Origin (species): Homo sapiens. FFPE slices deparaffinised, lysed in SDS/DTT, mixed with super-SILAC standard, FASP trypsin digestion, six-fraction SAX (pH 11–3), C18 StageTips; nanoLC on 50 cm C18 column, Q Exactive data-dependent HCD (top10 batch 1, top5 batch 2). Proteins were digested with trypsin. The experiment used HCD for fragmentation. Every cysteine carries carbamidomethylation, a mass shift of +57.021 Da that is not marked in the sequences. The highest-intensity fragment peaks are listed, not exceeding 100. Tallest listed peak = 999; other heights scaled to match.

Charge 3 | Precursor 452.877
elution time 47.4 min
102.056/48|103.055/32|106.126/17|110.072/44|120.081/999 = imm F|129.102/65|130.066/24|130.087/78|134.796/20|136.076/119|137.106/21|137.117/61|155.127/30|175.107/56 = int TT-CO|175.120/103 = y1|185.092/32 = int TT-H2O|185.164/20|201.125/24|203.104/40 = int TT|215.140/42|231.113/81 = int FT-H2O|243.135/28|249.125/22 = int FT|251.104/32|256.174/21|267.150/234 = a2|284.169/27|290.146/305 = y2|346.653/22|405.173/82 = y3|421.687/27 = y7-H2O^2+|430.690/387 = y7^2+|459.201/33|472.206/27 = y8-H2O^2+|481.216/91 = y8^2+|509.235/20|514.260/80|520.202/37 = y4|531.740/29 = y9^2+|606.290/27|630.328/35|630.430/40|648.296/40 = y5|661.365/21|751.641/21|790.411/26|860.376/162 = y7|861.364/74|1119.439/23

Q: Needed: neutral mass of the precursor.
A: A neutral mass of 1355.609 Da follows from (m/z − 1.00728) × 3.

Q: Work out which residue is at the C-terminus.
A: R, that is, arginine.

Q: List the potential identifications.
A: FFTTPDKDN[Deamidated]DR
Estimated confidence: near certain
Could also be: -